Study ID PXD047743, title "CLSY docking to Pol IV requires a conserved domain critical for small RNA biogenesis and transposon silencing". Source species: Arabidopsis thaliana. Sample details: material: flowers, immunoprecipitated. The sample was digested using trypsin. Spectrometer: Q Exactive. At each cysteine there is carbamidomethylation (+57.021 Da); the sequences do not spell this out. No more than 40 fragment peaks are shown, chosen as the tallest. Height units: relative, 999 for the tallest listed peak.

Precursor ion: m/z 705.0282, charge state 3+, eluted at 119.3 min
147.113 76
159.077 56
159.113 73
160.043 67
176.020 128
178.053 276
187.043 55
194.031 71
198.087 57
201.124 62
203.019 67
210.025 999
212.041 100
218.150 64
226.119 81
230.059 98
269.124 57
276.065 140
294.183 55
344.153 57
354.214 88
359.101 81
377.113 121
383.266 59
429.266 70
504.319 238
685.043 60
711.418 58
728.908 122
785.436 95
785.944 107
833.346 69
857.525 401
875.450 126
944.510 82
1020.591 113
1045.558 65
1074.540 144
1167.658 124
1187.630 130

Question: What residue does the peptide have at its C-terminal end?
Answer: It is lysine (K).

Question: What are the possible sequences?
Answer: CDTLSQQLFYPQKPLFK (99%)

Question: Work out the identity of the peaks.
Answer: 857.53 y7, 504.32 y4, 276.07 b2, 1167.66 y9, 377.11 b3, 1020.59 y8, 354.21 int PQK, 359.10 b3-H2O, 147.11 y1, 429.27 y7++, 833.35 b7, 711.42 int PQKPLF, 294.18 y2

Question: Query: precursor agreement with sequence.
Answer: Theoretical m/z 705.0311; mass error -4.1 ppm.

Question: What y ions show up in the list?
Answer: y1, y2, y4, y7, y8 and y9.